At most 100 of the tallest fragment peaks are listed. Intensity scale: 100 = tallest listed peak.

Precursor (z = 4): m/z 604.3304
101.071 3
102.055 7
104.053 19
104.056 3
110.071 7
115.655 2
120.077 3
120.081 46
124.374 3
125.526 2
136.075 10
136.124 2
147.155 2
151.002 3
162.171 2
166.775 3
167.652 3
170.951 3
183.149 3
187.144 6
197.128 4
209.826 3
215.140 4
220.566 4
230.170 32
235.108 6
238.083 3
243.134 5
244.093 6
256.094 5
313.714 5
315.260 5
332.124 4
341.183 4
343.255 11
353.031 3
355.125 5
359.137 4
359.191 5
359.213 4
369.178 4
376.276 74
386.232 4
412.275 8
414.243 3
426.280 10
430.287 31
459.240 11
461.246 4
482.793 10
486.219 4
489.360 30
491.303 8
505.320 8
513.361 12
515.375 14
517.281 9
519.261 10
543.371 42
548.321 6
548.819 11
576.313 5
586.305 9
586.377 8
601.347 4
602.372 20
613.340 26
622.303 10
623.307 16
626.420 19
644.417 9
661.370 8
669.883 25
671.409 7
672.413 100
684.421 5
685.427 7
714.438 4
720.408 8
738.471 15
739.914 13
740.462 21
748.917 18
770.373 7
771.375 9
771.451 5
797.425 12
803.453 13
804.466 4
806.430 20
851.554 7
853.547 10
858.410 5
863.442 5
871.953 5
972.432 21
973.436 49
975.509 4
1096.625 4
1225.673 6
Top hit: [+229.1629]-ISIEMN[+0.9840]GTLEDQLNHLK[+229.1629] (99%)
Modified residues: a TMT 6/10/11-plex tag on the N-terminus, deamidation on N6 and a TMT 6/10/11-plex tag on K17 | Elemental formula: C99[13C]8H178N24[15N]2O34S | Mass error: -0.1 ppm | Cleavages seen: 16 of 16 | Source protein: Actinin alpha 4 (ACTN4, A0ABI8AA22) | Stretches of unproven order: none
Annotation:
101.071	Imm-Q
102.055	Imm-E
104.053	Imm-M
110.071	Imm-H
187.144	TL-CO internal
197.128	TL-H2O internal
215.140	TL internal
230.170	cleaved tag
243.134	IE internal
244.093	DQ internal
313.714	y3++
315.260	a1
343.255	b1
376.276	y1
412.275	b2-H2O
430.287	b2
482.793	y6-NH3++
486.219	LEDQ internal
489.360	y2
491.303	y6++
515.375	a3
543.371	b3
548.819	y7++
613.340	y8++
626.420	y3
644.417	a4
661.370	y9-NH3++
669.883	y9++
672.413	b4
720.408	y10++
739.914	y11-H2O++
740.462	y4
748.917	y11++
797.425	y12-H2O++
803.453	b5
806.430	y12++
853.547	y5
863.442	y13-NH3++
871.953	y13++
975.509	b7
1096.625	y7
1225.673	y8

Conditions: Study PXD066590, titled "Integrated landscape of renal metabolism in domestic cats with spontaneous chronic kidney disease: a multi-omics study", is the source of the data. The biological source of the sample is Felis catus. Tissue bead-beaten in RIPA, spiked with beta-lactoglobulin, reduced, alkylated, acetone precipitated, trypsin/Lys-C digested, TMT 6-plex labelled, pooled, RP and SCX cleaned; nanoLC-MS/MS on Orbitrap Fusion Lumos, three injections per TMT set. The sample: material: kidney medulla. Cleaved with trypsin. The mass spectrometer was Orbitrap Fusion Lumos.